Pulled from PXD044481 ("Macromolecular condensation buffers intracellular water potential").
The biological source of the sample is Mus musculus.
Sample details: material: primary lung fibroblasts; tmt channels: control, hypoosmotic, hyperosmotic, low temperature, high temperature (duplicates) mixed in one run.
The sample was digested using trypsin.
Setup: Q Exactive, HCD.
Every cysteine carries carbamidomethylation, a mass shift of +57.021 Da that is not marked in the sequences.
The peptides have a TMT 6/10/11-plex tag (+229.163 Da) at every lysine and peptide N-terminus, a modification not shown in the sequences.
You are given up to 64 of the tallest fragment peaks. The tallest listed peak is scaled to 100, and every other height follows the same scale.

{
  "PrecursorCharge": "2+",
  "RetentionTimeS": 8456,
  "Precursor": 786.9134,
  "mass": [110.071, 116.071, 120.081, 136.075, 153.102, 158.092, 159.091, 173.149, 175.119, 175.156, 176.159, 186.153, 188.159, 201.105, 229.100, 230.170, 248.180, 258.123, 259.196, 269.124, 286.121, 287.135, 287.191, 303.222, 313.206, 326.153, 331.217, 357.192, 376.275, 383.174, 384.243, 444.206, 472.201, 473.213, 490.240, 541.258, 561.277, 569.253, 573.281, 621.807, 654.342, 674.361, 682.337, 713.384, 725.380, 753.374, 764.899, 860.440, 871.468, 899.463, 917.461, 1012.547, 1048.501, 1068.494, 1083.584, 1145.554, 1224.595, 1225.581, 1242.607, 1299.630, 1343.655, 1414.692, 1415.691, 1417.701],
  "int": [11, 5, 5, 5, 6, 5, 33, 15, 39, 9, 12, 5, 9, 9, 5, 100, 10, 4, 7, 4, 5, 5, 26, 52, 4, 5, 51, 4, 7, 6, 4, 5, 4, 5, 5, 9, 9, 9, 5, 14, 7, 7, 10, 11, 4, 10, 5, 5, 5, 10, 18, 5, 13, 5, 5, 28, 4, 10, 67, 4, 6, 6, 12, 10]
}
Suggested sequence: TPPMGWLAWER - almost certain, 99%
Mods: only the fixed ones | Precursor mass error: +0.1 ppm | Explained intensity: 72% | Backbone bonds with an ion: 9 of 10 | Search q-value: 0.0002 | Taxon: Mus musculus | Order taken from the database: W9-E10
Fragment matches: 175.12 is y1+, 490.24 is y3+, 561.28 is y4+, 674.36 is y5+, 860.44 is y6+, 917.46 is y7+, 1048.50 is y8+, 1145.55 is y9+, 573.28 is y9++, 1242.61 is y10+, 621.81 is y10++, 331.22 is b1+, 713.38 is b5+, 899.46 is b6+, 1012.55 is b7+, 1083.58 is b8+, 158.09 is y1-NH3+, 287.14 is y2-NH3+, 473.21 is y3-NH3+, 1224.60 is y10-H2O+, 1225.58 is y10-NH3+, 303.22 is a1+, 871.47 is a6+, 201.11 is int. PM-CO, 229.10 is int. PM, 258.12 is int. AW, 286.12 is int. PMG, 326.15 is int. PPM, 357.19 is int. GWL, 383.17 is int. PPMG, 472.20 is int. PMGW, 569.25 is int. PPMGW, 682.34 is int. PPMGWL, 159.09 is immonium W, 230.17 is whole tag